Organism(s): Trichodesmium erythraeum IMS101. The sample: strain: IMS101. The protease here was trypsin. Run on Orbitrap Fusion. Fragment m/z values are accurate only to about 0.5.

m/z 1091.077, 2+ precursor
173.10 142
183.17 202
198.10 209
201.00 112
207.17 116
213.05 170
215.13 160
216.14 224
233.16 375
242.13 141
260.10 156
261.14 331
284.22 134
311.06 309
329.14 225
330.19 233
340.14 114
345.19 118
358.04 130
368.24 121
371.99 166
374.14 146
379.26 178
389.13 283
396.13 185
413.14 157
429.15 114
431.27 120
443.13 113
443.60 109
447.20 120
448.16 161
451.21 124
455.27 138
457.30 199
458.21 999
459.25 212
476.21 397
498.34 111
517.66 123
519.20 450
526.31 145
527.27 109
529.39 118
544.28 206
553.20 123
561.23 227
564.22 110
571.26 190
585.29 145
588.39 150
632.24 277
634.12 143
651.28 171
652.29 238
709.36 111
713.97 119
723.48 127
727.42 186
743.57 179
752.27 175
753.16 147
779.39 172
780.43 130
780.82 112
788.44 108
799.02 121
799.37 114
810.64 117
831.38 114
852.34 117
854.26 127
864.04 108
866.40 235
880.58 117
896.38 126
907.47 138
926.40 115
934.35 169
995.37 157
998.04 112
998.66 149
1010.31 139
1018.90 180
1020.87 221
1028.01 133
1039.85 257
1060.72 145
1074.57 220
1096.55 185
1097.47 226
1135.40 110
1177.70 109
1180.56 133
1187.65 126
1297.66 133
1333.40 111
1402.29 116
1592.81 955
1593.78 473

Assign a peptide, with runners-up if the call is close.
FLQSIPLGQTTESFIGSDLK
Confidence in the match: 99%

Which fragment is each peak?
a2 233.16
y2-H2O 242.13
y2 260.10
b2 261.14
b3 389.13
a4 448.16
b4-H2O 458.21
b4 476.21
y5 519.20
a5 561.23
b5-H2O 571.26
y6 632.24
y7 779.39
b7 799.37
y8 866.40
y9 995.37
y10 1096.55
y11-NH3 1180.56
b12-H2O 1297.66
y15 1592.81
y15 13C 1593.78

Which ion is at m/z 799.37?
m/z 799.37 is labelled b7, which refers to the first 7 residues (FLQSIPL), charge 1+.

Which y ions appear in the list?
y2, y5, y6, y7, y8, y9, y10 and y15.

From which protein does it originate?
Protein splicing site (Tery_1543, Q115K1), residues 123 to 142.

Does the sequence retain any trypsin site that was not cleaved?
The peptide contains none.